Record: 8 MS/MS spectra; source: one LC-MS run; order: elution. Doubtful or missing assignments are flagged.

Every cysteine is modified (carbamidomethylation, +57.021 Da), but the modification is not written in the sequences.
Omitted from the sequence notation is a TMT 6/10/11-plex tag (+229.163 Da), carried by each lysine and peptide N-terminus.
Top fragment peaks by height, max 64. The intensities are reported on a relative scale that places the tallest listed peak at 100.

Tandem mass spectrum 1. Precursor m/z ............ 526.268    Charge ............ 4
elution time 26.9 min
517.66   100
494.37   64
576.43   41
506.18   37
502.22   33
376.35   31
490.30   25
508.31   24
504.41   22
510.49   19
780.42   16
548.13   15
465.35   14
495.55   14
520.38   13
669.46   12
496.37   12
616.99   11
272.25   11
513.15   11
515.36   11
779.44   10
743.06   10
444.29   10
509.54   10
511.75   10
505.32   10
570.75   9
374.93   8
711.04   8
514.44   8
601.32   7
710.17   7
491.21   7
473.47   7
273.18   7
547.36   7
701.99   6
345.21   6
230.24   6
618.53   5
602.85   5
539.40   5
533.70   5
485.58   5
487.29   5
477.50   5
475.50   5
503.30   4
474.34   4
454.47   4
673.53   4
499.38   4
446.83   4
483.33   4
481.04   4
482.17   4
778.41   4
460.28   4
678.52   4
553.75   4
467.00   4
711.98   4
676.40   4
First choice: VDTHIHASSCM[Oxidation]NQK
Confidence: possible
Matched peaks:
- y1, 376.35
- y2, 504.41
- y3, 618.53
- y10^2, 711.04
- y11^2, 779.44
- b2, 444.29
- b7^2, 502.22
- b10^2, 669.46
- b11^2, 743.06
- b13^3, 576.43
- y2 isotope, 505.32

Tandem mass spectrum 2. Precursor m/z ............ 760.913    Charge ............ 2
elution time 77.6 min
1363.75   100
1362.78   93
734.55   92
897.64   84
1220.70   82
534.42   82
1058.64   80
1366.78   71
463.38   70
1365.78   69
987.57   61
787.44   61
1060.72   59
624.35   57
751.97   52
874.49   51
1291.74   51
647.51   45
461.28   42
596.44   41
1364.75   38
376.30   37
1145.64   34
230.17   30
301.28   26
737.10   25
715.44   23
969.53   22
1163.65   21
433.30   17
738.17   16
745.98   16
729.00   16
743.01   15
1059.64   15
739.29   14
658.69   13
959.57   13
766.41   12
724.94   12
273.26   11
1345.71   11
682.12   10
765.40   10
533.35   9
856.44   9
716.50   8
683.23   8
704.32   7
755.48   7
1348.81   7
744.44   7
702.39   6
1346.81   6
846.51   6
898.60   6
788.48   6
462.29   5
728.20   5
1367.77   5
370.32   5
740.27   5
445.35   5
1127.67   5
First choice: ACYYSLASK
Confidence: confident
Matched peaks:
- y1, 376.30
- y2, 463.38
- y3, 534.42
- y4, 647.51
- y5, 734.55
- y6, 897.64
- y7, 1060.72
- y8, 1220.70
- b1, 301.28
- b2, 461.28
- b3, 624.35
- b4, 787.44
- b5, 874.49
- b6, 987.57
- b7, 1058.64
- b8, 1145.64
- y2-H2O, 445.35
- b5-H2O, 856.44
- b6-H2O, 969.53
- b8-H2O, 1127.67
- a1, 273.26
- a2, 433.30
- a3, 596.44
- a5, 846.51
- a6, 959.57
- prec-H2O^2, 751.97
- b2 isotope, 462.29
- b4 isotope, 788.48
- y6 isotope, 898.60
- b7 isotope, 1059.64

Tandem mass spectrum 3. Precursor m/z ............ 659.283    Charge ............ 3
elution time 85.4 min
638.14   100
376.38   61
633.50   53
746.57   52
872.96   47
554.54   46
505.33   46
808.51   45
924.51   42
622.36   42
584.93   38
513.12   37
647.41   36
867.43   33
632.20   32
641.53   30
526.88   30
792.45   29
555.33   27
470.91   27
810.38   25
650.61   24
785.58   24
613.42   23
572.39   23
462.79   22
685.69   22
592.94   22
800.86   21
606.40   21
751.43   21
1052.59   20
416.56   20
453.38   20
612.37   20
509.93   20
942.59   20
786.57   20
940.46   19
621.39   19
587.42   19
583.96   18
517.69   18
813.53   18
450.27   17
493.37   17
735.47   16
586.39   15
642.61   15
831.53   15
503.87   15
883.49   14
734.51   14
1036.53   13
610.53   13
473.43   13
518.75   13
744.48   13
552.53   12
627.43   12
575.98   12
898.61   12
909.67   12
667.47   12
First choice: M[Oxidation]GGMEGPFGGGM[Oxidation]ENMGR
Confidence: unlikely
Lower-ranked matches: MGGM[Oxidation]EGPFGGGM[Oxidation]ENMGR (unlikely); MGGM[Oxidation]EGPFGGGMENM[Oxidation]GR (unlikely); M[Oxidation]GGMEGPFGGGMENM[Oxidation]GR (unlikely)
Matched peaks, taking the likeliest candidate:
- y5, 606.40
- y7, 810.38
- y8, 867.43
- y9, 924.51
- y9^2, 462.79
- y11^2, 584.93
- y12^2, 613.42
- b4, 622.36
- b5, 751.43
- b6, 808.51
- b8, 1052.59
- b8^2, 526.88
- b10^2, 583.96
- b11^2, 612.37
- b15^2, 872.96

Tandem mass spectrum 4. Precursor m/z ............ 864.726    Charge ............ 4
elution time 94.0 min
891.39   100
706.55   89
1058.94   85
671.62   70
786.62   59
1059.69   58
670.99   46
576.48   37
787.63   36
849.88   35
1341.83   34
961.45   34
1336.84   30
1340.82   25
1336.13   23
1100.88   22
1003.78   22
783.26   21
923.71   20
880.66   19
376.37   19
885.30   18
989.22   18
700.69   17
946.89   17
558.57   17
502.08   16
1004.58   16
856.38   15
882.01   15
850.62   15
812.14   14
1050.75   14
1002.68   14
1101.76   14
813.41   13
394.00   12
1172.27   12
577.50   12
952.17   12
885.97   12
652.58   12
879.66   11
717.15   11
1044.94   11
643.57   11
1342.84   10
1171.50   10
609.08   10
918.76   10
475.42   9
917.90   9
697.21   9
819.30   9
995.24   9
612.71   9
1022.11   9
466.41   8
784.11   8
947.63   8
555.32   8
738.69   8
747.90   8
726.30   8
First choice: RSEAEEAITSFNGHKPPGSSEPITVK
Confidence: confident
Matched peaks:
- y1, 376.37
- y2, 475.42
- y3, 576.48
- y5, 786.62
- y5^2, 394.00
- y7, 1002.68
- y11, 1340.82
- y11^2, 670.99
- y12^2, 849.88
- y13^3, 612.71
- y14^2, 946.89
- y15^2, 1003.78
- y18^2, 1171.50
- b6^2, 466.41
- b9^2, 609.08
- b10^2, 652.58
- b12^2, 783.26
- b15^2, 1058.94
- b16^3, 738.69
- b21^2, 1336.13
- b7^2 or y7^2, 502.08
- b8^2 or y3-H2O, 558.57
- y3 isotope, 577.50
- y5 isotope, 787.63

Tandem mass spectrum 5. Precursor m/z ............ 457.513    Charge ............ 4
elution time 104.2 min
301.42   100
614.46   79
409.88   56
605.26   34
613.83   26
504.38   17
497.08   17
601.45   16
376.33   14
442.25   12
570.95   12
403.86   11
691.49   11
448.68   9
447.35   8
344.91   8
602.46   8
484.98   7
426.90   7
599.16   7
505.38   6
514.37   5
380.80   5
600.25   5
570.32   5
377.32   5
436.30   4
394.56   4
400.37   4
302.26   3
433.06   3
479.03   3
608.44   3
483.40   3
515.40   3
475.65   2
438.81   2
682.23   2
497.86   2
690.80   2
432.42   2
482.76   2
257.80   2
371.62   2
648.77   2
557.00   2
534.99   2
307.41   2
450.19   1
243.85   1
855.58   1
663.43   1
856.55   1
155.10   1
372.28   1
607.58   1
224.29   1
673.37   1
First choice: FHVELHFSPGAK
Confidence: confident
Matched peaks:
- y1, 376.33
- y2, 447.35
- y3, 504.38
- y4, 601.45
- y4^2, 301.42
- y5^2, 344.91
- b2, 514.37
- b5, 855.58
- b6^2, 497.08
- b7^2, 570.32
- b8^2, 613.83
- b8^3, 409.88
- b9^3, 442.25
- y3 isotope, 505.38
- b2 isotope, 515.40
- y4 isotope, 602.46

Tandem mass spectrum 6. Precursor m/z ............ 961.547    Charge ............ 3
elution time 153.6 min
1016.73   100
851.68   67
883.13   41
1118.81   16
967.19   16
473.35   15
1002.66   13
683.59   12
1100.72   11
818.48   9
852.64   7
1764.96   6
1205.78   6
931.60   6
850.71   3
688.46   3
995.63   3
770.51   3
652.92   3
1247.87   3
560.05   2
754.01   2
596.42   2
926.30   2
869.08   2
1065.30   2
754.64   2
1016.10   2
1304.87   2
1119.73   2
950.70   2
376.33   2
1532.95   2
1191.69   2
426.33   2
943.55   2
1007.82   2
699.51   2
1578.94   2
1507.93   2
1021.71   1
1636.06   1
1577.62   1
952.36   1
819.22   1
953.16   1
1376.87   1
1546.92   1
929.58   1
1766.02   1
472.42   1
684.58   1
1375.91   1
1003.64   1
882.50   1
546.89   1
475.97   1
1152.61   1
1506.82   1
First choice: RSPEAPQPVIAMEEPAVPAPLPK
Confidence: confident
Matched peaks:
- y4, 683.59
- y6, 851.68
- y9, 1118.81
- y9^2, 560.05
- y10, 1247.87
- y11, 1376.87
- y12, 1507.93
- y13, 1578.94
- b4, 699.51
- b5, 770.51
- b7, 995.63
- b9^2, 596.42
- b10, 1304.87
- b10^2, 652.92
- b11^2, 688.46
- b12^2, 754.01
- b13^2, 818.48
- b14, 1764.96
- b14^2, 883.13
- b15^2, 931.60
- b16^2, 967.19
- b17^2, 1016.73
- b18^2, 1065.30
- b19^2, 1100.72
- y2 or b2, 473.35
- y4 isotope, 684.58
- y6 isotope, 852.64
- y9 isotope, 1119.73
- b14 isotope, 1766.02

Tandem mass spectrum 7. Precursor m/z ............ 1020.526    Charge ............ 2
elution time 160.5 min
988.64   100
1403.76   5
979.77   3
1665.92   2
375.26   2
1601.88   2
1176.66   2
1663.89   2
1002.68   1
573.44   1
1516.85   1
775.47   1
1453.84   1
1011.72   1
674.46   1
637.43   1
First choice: M[Oxidation]FIGGLSWQTSPDSLR
Confidence: probable
Matched peaks:
- y3, 375.26
- y6, 674.46
- y7, 775.47
- y10, 1176.66
- y13, 1403.76
- y14, 1516.85
- y15, 1663.89
- b3, 637.43
- b11, 1453.84
- b13, 1665.92

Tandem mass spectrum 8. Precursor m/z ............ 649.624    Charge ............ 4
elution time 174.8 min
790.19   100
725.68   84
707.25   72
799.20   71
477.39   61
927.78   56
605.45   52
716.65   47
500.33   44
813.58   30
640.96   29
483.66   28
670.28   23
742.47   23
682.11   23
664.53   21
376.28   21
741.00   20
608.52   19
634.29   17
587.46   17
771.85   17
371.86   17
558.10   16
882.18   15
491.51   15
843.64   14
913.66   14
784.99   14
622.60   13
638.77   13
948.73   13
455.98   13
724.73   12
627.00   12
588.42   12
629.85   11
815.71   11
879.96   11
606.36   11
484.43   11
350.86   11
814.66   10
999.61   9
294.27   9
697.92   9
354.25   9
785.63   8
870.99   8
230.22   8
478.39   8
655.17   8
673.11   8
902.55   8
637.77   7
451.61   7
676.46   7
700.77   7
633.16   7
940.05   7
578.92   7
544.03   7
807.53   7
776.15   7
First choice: KLPLGFTFSFPCHQTK
Confidence: confident
Matched peaks:
- y1, 376.28
- y2, 477.39
- y3, 605.45
- y4, 742.47
- y4^2, 371.86
- y5, 902.55
- y6, 999.61
- y6^2, 500.33
- y12^2, 843.64
- y14^2, 948.73
- b1, 587.46
- b1^2, 294.27
- b2^2, 350.86
- b4^2, 455.98
- b6^2, 558.10
- b9^2, 725.68
- b10^2, 799.20
- b12^2, 927.78
- b14^3, 707.25
- b8-H2O^2, 673.11
- b9-H2O^2, 716.65
- b10-H2O^2, 790.19
- b7^2 or y8-H2O^2, 608.52
- b8^2 or y9-H2O^2, 682.11
- y2 isotope, 478.39
- y3 isotope, 606.36

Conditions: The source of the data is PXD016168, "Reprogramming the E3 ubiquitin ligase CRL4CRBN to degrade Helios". Sample: Homo sapiens. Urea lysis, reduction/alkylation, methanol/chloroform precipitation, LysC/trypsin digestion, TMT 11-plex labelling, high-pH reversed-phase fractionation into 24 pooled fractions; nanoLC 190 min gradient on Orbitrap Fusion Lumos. The proteins were cleaved with trypsin. Spectra were recorded on Orbitrap Fusion Lumos using CID fragmentation. Fragment tolerance: 0.5 m/z.